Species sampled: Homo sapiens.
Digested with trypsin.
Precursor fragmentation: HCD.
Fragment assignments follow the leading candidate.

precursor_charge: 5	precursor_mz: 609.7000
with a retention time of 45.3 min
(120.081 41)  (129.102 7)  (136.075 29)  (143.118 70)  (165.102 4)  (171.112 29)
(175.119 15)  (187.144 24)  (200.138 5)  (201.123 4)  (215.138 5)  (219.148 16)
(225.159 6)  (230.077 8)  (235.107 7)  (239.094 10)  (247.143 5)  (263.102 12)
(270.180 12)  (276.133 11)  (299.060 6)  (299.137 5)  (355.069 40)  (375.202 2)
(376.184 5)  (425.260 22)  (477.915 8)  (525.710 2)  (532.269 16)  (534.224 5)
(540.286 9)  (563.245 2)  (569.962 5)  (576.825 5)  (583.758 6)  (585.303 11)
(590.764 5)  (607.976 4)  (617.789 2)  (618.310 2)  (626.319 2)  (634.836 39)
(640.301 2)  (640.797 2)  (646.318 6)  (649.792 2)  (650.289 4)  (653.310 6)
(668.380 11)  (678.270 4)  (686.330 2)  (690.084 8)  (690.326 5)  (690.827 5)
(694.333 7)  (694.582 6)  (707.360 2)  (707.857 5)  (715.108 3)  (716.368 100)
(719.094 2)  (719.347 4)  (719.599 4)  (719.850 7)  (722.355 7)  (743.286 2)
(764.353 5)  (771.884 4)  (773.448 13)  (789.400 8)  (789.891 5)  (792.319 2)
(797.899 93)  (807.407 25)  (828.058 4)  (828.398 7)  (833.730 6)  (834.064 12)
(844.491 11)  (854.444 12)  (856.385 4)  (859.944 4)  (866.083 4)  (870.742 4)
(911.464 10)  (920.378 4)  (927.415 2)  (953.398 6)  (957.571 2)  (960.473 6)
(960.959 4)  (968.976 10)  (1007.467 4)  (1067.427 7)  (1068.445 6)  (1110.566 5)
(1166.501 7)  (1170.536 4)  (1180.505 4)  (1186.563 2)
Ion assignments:
mz,ion
175.119,y1
425.260,y3
540.286,y4
668.380,y5
585.303,y9++
634.836,y10++
716.368,y11++
477.915,y11+++
797.899,y12++
532.269,y12+++
854.444,y13++
569.962,y13+++
911.464,y14++
607.976,y14+++
968.976,y15++
646.318,y15+++
833.730,y20+++
171.112,b2
270.180,b3
960.473,b9
626.319,y10-NH3++
707.360,y11-H2O++
707.857,y11-NH3++
143.118,a2
201.123,VT internal
219.148,VF-CO internal
230.077,DN internal
235.107,FD-CO internal
247.143,VF internal
263.102,FD internal
276.133,FQ internal
375.202,VFQ internal
120.081,F immonium
136.075,Y immonium
834.064,y20+++ iso1
Leading candidate: GLVFQKDDGFDNLYYVTREDKDLHR via the M+1 peak
Estimated confidence: favoured
Other candidates: GLVFQ[Deamidated]KDDGFDNLYYVTREDKDLHR (outside chance)
A deamidated peptide is hard to tell from a heavier isotope of the unmodified one.
Source protein: CST complex subunit STN1 (STN1, Q9H668)
Location: 278-302
Organism: Homo sapiens